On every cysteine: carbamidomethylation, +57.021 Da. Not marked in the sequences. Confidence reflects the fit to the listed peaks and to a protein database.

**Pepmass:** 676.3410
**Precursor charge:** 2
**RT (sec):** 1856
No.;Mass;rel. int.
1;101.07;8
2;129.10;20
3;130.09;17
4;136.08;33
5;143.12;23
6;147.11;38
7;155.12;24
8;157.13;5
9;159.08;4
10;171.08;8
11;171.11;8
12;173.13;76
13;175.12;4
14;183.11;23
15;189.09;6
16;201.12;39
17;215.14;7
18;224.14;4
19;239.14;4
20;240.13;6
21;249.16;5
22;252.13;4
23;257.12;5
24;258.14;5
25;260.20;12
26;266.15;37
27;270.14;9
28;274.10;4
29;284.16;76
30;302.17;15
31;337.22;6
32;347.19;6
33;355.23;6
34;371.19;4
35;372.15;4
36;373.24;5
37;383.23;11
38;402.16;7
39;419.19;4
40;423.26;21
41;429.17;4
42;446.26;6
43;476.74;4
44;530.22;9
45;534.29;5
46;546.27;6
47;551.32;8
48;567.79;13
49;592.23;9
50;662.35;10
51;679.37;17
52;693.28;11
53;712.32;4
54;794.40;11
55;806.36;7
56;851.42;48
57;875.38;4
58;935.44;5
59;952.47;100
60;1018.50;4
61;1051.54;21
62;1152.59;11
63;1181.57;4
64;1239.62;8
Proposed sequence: AVYDTEQVVAEK [good, 90%]
Calculated monoisotopic mass: 1350.6667 Da
Precursor mass error: +0.5 ppm
Bond coverage: 5 of 11
From protein: Aminoacyl-transfer RNA synthetases class-II family profile domain-containing protein (PHATRDRAFT_44902, B7FW24)
Taxon: Phaeodactylum tricornutum
Measured neutral mass: 1350.667 Da
Assigned peaks: imm. Q = 101.07 | y1-H2O = 129.10 | y1-NH3 = 130.09 | imm. Y = 136.08 | a2 = 143.12 | y1 = 147.11 | b2 = 171.11 | y2-H2O = 258.14 | y3 = 347.19 | y4 = 446.26 | y9 = 1018.50 | y10 = 1181.57

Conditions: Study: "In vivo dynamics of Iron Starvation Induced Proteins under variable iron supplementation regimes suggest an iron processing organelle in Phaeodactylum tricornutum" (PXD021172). Organism(s): Phaeodactylum tricornutum. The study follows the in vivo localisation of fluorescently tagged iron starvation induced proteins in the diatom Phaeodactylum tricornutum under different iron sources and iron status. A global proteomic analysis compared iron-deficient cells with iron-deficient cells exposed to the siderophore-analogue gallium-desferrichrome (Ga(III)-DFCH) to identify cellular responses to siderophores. Experimental condition: material: cells. Cleaved with trypsin. The mass spectrometer was Q Exactive Plus.